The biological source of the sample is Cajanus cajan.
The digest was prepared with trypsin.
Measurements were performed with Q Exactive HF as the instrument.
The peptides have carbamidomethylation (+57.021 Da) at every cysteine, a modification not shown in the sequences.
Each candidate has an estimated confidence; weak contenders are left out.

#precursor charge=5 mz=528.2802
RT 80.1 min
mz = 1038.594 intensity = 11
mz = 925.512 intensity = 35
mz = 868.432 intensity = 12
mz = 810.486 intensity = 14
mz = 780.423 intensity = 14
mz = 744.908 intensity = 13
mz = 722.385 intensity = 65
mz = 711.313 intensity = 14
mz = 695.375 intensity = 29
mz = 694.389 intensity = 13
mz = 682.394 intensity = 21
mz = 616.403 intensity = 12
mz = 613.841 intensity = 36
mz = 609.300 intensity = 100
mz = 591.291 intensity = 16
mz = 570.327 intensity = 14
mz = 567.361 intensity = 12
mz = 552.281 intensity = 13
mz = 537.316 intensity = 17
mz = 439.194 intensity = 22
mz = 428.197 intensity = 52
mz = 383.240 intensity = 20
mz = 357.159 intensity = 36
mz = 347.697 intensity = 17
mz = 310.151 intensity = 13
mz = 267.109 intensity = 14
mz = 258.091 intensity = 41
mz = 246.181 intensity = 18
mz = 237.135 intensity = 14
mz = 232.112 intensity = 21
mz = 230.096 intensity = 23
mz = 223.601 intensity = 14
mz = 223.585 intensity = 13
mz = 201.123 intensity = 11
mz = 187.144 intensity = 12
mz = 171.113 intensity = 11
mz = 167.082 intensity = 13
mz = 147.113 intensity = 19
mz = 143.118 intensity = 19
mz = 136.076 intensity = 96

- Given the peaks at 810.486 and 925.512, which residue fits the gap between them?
  With a residue mass of 115.027, aspartate (D) matches the gap of 115.026.

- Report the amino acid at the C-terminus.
  Lysine, K.

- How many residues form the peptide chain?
  Residue count: 24.

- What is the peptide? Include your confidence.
  TAHELGIPCVAVYSTIDKDALHVK
How sure: 0.99

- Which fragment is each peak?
  b6 609.300; imm Y 136.076; b7 722.385; int(GIPC) 428.197; int(PC) 258.091; y11++ 613.841; int(PCV) 357.159; y8 925.512; y12++ 695.375; int(PC-CO) 230.096; b4 439.194; y6 682.394; y3 383.240; int(LG-CO) 143.118; y1 147.113; y2 246.181; b6-H2O 591.291; int(HE) 267.109; y7 810.486; y10++ 570.327; y14++ 780.423; int(HV) 237.135; b5 552.281; b3 310.151; a7 694.389; y13++ 744.908; y5 567.361; y9 1038.594; int(LG) 171.113

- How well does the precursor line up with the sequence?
  By calculation the m/z is 528.2799, which means an error of +0.5 ppm.

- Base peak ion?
  Assignment for m/z 609.300: b6, i.e. the first 6 residues (TAHELG), charge 1+.

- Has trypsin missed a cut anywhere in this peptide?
  1: after K18.